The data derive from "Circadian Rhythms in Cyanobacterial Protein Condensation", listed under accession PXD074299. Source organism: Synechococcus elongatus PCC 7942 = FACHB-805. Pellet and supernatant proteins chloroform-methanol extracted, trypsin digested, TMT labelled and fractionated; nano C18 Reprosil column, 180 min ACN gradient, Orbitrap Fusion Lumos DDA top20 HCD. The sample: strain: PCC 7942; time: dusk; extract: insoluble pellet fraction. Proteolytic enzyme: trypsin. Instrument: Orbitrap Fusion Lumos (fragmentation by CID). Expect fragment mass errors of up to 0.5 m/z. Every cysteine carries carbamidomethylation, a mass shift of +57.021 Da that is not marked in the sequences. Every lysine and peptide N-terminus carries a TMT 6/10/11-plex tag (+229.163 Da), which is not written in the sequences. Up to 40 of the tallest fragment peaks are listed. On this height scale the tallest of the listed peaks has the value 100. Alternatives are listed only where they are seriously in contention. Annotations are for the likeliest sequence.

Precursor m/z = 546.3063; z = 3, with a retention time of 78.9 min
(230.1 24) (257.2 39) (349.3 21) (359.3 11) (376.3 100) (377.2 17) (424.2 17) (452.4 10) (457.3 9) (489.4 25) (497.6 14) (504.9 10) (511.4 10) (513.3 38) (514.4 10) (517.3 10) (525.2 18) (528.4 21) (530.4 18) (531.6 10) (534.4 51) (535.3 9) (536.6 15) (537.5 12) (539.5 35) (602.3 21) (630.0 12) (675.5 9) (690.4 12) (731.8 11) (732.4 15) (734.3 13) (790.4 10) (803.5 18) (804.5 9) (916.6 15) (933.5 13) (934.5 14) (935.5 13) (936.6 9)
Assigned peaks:
y4: 530.4
y6 +FL: 790.4
y7^2 +I: 452.4
b3 +SGC: 534.4
b5 +TV: 734.3
b6^2 +I: 424.2
b10^2: 675.5
y4-17: 513.3
y4-17+i: 514.4
b3+i: 535.3
Proposed sequence: SGCTVIFLNQLR
Confidence in the match: 90%
Modified residues: only the fixed ones
Theoretical neutral mass: 1635.8970 Da
Explained intensity: 25%
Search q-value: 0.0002
From protein: Protein RecA (recA, Q31RD9)
Protein positions: 190-201